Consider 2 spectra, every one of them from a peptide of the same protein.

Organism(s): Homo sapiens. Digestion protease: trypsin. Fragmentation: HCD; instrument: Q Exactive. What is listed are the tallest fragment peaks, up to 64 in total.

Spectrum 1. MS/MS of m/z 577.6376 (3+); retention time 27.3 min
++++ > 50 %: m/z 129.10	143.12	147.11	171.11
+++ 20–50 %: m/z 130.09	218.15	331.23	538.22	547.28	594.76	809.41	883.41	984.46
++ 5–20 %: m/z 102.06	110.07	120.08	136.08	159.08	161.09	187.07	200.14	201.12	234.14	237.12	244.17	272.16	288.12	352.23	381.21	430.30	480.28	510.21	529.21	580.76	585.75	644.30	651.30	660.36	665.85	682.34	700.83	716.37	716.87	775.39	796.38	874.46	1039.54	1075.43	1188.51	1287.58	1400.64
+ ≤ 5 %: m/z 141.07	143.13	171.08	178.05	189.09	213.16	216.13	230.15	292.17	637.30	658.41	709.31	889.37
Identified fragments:
143.12: a2
129.10: y1-H2O
171.11: b2
147.11: y1
218.15: y2
130.09: y1-NH3
594.76: b10++
331.23: y3
809.41: y14++
136.08: Y immonium
102.06: E immonium
187.07: GE internal
159.08: GE-CO internal
201.12: y2-NH3
200.14: y2-H2O
1039.54: y9
665.85: y11++
430.30: y4
716.87: y12++ isotope
651.30: b11++
110.07: H immonium
585.75: b10-H2O++
1400.64: b12
716.37: y12++
288.12: GET internal
1188.51: b10
700.83: b12++
272.16: a3
292.17: YK internal
658.41: y6
213.16: IV internal
Peptide call: LGETYKDHEN[Deamidated]IVIAK (prob. 0.99)

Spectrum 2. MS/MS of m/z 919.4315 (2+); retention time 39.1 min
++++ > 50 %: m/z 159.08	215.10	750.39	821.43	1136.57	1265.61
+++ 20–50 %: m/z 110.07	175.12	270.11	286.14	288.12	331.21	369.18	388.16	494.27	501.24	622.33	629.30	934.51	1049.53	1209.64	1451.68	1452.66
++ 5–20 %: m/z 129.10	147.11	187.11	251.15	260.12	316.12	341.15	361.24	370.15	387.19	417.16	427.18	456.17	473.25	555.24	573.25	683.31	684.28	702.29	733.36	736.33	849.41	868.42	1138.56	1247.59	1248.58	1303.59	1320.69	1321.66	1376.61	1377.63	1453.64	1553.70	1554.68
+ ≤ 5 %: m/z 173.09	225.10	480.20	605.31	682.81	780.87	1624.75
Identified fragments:
1136.57: y10
1265.61: y11
821.43: y7
215.10: b2
750.39: y6
934.51: y8
331.21: y3
494.27: y4
175.12: y1
288.12: TE[Carbamidomethyl] internal
270.11: TE[Carbamidomethyl]-H2O internal
1049.53: y9
1451.68: y12
622.33: y5
286.14: b3
369.18: b4-H2O
260.12: TE[Carbamidomethyl]-CO internal
387.19: b4
316.12: E[Carbamidomethyl]E internal
417.16: TE[Carbamidomethyl]E internal
187.11: a2
1248.58: y11-NH3
555.24: b5-H2O
684.28: b6-H2O
573.25: b5
702.29: b6
733.36: y6-NH3
1247.59: y11-H2O
173.09: AT internal
Peptide call: VDATE[Carbamidomethyl]ESDLAQQYGVR (prob. 0.90)

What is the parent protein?
Protein disulfide-isomerase (P4HB, P07237).

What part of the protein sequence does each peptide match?
VDATEESDLAQQYGVR (82-97), LGETYKDHENIVIAK (410-424).

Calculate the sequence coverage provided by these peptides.
31 out of 508 residues (6%).